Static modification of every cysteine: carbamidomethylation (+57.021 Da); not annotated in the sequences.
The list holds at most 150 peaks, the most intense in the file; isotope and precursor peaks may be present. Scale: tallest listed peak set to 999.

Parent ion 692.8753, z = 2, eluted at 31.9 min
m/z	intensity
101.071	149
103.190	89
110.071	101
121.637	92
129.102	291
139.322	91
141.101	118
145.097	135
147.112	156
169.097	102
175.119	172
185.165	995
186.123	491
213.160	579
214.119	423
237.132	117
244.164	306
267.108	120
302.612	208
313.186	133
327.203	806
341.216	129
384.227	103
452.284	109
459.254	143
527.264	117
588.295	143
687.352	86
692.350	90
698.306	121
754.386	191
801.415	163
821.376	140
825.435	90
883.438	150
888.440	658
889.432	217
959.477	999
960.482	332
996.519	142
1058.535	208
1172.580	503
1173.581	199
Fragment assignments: y1 147.11 | y2 244.16 | y5 459.25 | y6 588.30 | y8 801.42 | y9 888.44 | y10 959.48 | y11 1058.54 | y12 1172.58 | b2 213.16 | b3 327.20 | y1-H2O 129.10 | y4-H2O 384.23 | a2 185.17 | internal AP-CO 141.10 | internal AP 169.10 | internal VN-CO 186.12 | internal VN 214.12 | internal VNV 313.19 | y10 M+1 960.48 | y12 M+1 1173.58
First choice: IVNVASNVEGSAPK
Certainty: secure, 99%
Close rivals: none
Modifications: none
Precursor mass error: +0.2 ppm
Protein: Retinol dehydrogenase 12 (ASPBRDRAFT_162852, A0A1L9U648)
Location: 174-187
Protein's organism: Aspergillus brasiliensis
Order not fixed by the main ion series: I1-V2, N7-V8, G10-A12

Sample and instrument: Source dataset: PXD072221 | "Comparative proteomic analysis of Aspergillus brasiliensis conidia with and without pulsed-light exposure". The sample was sourced from Aspergillus brasiliensis CBS 101740. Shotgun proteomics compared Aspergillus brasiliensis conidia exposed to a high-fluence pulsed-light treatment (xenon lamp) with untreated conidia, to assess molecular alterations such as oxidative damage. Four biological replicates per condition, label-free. Sample conditions: strain: CBS 101740; material: conidia; treatment: untreated control; dose: 0 J/cm2. The protease here was trypsin. The mass spectrometer used for acquisition was Q Exactive HF.